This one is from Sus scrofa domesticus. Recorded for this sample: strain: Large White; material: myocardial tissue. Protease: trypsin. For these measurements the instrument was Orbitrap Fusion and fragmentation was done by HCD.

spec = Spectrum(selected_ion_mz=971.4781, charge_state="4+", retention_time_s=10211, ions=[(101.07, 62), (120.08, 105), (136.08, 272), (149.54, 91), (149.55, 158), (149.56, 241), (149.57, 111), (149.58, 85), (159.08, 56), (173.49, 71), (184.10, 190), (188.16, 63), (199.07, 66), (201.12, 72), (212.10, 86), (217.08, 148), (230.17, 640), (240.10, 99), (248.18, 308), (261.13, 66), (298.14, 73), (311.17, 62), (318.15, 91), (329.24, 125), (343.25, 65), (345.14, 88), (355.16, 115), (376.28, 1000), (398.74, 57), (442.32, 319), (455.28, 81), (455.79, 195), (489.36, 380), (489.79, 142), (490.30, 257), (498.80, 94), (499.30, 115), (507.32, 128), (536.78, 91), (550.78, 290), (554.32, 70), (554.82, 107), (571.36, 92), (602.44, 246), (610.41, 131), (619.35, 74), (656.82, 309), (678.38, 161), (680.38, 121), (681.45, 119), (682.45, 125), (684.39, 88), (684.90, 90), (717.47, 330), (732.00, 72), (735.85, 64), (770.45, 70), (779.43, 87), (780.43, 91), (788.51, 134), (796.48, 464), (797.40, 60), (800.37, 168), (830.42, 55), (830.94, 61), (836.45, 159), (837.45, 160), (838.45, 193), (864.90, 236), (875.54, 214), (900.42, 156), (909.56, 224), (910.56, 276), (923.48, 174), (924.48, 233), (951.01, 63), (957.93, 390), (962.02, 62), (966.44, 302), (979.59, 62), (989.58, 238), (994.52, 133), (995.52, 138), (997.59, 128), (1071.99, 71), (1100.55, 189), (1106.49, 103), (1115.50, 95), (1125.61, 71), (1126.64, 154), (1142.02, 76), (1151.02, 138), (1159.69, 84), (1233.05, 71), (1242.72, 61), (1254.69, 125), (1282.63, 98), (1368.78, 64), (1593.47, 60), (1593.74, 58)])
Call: [TMT6plex]-QREEQAEPDGTEEADK[Succinyl]SAYLM[Oxidation]GLNSADLLK[TMT6plex]
Assignment confidence: 0.90
Chemical formula: C158[13C]8H266N40[15N]2O62S
Precursor error: -1.3 ppm
Bonds covered: 18 of 29
Peaks accounted for:
  101.07 immonium Q
  136.08 immonium Y
  230.17 intact tag
  298.14 int. AEP
  318.15 int. LM[Oxidation]G
  376.28 y1
  489.36 y2
  550.78 b7++
  602.44 y3
  656.82 b9++
  717.47 y4
  735.85 b11++
  788.51 y5
  800.37 b12++
  864.90 b13++
  875.54 y6
  900.42 b14++
  957.93 b15++
  989.58 y7
  1071.99 b16++
  1100.55 b7
  1106.49 b17-H2O++
  1115.50 b17++
  1142.02 b18-H2O++
  1151.02 b18++
  1159.69 y9
  1242.72 y10-CH4SO